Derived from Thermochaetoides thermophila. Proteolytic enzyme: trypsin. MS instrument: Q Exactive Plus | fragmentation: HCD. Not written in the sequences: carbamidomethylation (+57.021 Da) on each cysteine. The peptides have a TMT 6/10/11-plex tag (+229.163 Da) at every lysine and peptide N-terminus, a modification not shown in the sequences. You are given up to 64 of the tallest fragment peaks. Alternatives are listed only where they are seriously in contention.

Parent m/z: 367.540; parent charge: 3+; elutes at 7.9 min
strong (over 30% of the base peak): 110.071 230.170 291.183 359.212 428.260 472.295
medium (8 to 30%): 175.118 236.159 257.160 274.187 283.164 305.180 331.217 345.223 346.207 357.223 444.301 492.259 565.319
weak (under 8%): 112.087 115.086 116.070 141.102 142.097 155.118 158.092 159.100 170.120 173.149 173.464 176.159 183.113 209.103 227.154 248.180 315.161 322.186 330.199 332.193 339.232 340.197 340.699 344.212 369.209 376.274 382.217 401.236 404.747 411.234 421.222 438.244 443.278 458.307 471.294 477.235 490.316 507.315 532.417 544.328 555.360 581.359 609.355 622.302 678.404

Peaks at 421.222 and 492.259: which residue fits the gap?
They sit 71.037 apart, and that matches alanine (A) (residue mass 71.037).

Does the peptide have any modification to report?
Yes, the peptide bears oxidation on M5.

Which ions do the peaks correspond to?
y1 175.118 | y2 274.187 | y3 421.222 | y4 492.259 | y5++ 315.161 | b1 359.212 | b2 472.295 | b3 609.355 | b3++ 305.180 | b4++ 340.699 | y1-NH3 158.092 | y2-NH3 257.160 | y3-CH4SO 357.223 | y4-CH4SO 428.260 | y5-CH4SO 565.319 | y5-CH4SO++ 283.164 | y6-CH4SO 678.404 | a1 331.217 | a2 444.301 | a3 581.359 | prec-CH4SO+++ 346.207 | internal HA 209.103 | internal LHA 322.186 | imm. H 110.071 | imm. R-NH3 112.087 | cleaved tag 230.170

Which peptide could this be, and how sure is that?
ELHAM[Oxidation]VR
Match confidence: high, 99%

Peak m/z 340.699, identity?
For m/z 340.699, the assignment is b4++: the first 4 residues (ELHA), charge 2+.